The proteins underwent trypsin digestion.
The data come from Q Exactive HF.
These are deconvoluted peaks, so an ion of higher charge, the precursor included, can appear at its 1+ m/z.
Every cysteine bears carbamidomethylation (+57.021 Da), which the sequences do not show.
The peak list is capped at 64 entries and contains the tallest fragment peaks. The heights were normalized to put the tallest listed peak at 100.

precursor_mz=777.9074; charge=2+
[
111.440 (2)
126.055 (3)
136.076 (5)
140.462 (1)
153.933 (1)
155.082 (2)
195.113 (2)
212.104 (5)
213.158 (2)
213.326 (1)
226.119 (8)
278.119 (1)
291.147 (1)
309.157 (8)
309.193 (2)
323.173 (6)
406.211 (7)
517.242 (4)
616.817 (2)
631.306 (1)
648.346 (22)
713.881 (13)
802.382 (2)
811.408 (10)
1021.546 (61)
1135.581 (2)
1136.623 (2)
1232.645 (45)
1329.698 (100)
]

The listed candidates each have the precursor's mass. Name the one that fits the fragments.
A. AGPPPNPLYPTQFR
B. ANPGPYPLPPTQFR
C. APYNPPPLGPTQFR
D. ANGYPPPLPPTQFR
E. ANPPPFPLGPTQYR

AGPPPNPLYPTQFR, labeled A. Matches among the b and y ions: 10 for A, 1 for B, 1 for C, 1 for D and 0 for E.

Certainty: almost certain
Fragment matches:
y(5): 648.346
y(6): 811.408
y(8): 1021.546
y(9): 1135.581
y(10): 1232.645
y(10)++: 616.817
y(11): 1329.698
y(12)++: 713.881
b(3): 226.119
b(4): 323.173
b(6)-NH3: 517.242
internal GP: 155.082
internal PP: 195.113
internal PN: 212.104
internal PPN: 309.157
internal PPPN: 406.211
Imm-Y: 136.076